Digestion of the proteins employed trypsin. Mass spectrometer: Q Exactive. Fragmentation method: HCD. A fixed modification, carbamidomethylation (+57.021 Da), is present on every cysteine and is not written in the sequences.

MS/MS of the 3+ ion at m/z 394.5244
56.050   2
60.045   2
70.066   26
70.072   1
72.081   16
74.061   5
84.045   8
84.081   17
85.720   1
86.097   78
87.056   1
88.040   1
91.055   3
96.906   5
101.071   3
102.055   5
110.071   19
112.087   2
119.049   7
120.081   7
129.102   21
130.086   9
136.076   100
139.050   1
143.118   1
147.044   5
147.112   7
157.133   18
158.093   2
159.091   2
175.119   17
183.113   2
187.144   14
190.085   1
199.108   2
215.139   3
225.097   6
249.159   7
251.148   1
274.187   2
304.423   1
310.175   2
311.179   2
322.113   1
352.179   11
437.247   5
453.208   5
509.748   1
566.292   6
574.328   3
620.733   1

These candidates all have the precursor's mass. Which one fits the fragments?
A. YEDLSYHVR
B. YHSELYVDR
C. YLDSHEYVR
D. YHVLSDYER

Best fit: C
Counting the matched b and y ions gives 3 for A, 2 for B, 7 for C and 2 for D.

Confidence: 99%
Annotated peaks: 60.045 immonium S, 72.081 immonium V, 84.045 immonium E-H2O, 86.097 immonium L/I, 88.040 immonium D, 102.055 immonium E, 110.071 immonium H, 112.087 immonium R-NH3, 136.076 immonium Y, 158.093 y1-NH3, 175.119 y1, 225.097 int(SH), 249.159 a2, 274.187 y2, 352.179 y5²⁺, 437.247 y3, 453.208 y7²⁺, 509.748 y8²⁺, 566.292 y4